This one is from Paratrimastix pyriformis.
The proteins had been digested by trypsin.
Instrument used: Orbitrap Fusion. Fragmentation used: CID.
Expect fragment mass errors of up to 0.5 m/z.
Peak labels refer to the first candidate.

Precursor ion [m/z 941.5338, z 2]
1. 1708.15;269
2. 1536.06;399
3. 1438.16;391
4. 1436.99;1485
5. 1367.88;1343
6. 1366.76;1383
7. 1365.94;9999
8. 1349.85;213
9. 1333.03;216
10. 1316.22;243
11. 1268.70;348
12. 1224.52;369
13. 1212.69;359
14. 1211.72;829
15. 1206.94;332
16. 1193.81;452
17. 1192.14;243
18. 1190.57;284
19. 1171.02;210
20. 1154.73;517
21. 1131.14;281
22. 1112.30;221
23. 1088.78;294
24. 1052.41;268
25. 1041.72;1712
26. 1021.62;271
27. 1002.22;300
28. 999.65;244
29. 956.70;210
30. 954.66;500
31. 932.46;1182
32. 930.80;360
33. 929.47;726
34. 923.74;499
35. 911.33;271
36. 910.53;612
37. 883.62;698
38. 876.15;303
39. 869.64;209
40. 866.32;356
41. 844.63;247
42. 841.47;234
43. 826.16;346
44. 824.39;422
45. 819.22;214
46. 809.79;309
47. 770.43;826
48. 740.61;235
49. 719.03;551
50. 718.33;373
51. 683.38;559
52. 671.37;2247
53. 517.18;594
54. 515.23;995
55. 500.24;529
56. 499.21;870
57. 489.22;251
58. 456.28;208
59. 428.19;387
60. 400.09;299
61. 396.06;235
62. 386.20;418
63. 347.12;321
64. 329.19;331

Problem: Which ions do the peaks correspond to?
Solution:
515.23 → y5
671.37 → y7
770.43 → y8
883.62 → y9
954.66 → y10
1041.72 → y11
1154.73 → y12
1365.94 → y14
1436.99 → y15
719.03 → y15++
1536.06 → y16
876.15 → y18++
347.12 → b3
517.18 → b5
841.47 → b8
999.65 → b10
1211.72 → b12
1708.15 → b18
329.19 → b3-H2O
428.19 → b4-H2O
499.21 → b5-H2O
824.39 → b8-NH3
910.53 → b9-H2O
1193.81 → b12-H2O
1349.85 → b14-H2O
489.22 → a5
932.46 → parent-H2O++
1212.69 → b12 M+1
1366.76 → y14 M+1
1438.16 → y15 M+1

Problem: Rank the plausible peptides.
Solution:
  MNTVAPNLSALVGVLVGAR (99%)